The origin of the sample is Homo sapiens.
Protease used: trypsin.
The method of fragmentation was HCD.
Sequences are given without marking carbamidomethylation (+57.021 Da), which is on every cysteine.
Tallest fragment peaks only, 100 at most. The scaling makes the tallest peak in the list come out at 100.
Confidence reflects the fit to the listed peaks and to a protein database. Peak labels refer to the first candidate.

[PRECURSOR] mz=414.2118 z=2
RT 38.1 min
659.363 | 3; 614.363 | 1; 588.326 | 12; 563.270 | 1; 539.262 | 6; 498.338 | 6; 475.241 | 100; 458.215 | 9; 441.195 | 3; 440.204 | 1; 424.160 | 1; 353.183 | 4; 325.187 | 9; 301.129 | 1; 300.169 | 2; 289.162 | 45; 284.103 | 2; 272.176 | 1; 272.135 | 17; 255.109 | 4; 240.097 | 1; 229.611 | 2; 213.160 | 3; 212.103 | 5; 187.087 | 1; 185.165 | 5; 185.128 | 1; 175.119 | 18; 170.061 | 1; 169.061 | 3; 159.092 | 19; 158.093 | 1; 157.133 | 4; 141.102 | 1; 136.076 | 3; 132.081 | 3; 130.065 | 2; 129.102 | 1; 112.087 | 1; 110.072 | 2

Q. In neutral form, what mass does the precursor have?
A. A neutral mass of 826.409 Da follows from (m/z − 1.00728) × 2.

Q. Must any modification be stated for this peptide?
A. Yes, specifically cyclisation to pyroglutamate on the N-terminus.

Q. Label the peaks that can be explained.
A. [(112.087, "imm(R-NH3)"), (157.133, "internal AL-CO"), (158.093, "y1-NH3"), (159.092, "imm(W)"), (169.061, "b2"), (175.119, "y1"), (185.128, "internal AL"), (212.103, "a3"), (240.097, "b3"), (272.135, "y2-NH3"), (272.176, "internal LW-CO"), (289.162, "y2"), (300.169, "internal LW"), (301.129, "internal WN"), (325.187, "a4"), (353.183, "b4"), (458.215, "y3-NH3"), (475.241, "y3"), (539.262, "b5"), (588.326, "y4"), (659.363, "y5")]

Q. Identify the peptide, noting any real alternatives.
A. (pyro)-QGALWNR
Confidence: 99%

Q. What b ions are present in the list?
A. b2, b3, b4 and b5.

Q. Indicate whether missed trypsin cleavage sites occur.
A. No.

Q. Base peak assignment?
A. m/z 475.241: y3, the last 3 residues (WNR), charge 1+.